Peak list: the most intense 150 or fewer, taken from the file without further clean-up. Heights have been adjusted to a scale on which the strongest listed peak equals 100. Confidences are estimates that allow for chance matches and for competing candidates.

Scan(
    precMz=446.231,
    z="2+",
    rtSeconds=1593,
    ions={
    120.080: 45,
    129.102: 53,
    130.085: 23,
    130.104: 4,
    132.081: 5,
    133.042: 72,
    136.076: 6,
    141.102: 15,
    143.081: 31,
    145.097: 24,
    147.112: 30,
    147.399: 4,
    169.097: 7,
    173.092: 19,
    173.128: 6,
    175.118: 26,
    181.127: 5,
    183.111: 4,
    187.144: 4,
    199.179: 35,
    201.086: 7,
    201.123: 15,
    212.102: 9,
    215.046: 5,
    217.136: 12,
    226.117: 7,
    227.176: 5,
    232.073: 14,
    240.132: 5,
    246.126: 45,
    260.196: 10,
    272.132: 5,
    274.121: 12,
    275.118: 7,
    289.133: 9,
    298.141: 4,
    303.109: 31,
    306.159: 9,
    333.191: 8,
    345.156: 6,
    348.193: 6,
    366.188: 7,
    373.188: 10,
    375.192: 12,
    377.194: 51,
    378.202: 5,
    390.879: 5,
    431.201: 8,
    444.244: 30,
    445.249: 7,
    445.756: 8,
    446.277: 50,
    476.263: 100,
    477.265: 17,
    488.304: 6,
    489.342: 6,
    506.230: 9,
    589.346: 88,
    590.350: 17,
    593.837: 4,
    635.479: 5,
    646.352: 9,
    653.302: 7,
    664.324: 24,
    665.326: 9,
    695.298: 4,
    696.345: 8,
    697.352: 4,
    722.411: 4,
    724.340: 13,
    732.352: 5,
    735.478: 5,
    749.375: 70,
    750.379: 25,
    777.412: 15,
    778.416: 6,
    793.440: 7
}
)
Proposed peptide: AAC[Carbamidomethyl]LVAMR (high, 99%)
Modifications: carbamidomethylation on C3
Calculated mass: 890.4466 Da
Intensity explained: 45%
Backbone bonds with an ion: 6 of 7
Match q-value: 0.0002
Organism: Caenorhabditis elegans
Measured neutral mass: 890.447 Da
Residues whose order the peaks leave open: none
Ion assignments: 175.118 is y1; 306.159 is y2; 377.194 is y3; 476.263 is y4; 589.346 is y5; 749.375 is y6; 375.192 is y6^2+; 143.081 is b2; 303.109 is b3; 289.133 is y2-NH3; 732.352 is y6-NH3; 275.118 is a3; 345.156 is internal AC[Carbamidomethyl]L; 373.188 is internal C[Carbamidomethyl]LV; 133.042 is imm(C(cam)); 477.265 is y4 isotope; 590.350 is y5 isotope; 750.379 is y6 isotope

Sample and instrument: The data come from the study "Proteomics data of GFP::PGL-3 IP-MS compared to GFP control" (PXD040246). Sample: Caenorhabditis elegans. Sample details: material: embryos; treatment: heat stress (26 °C); extract: GFP-Trap immunoprecipitation. Peptides were produced with trypsin as the protease. Which instrument and fragmentation? Orbitrap Exploris 480 and HCD.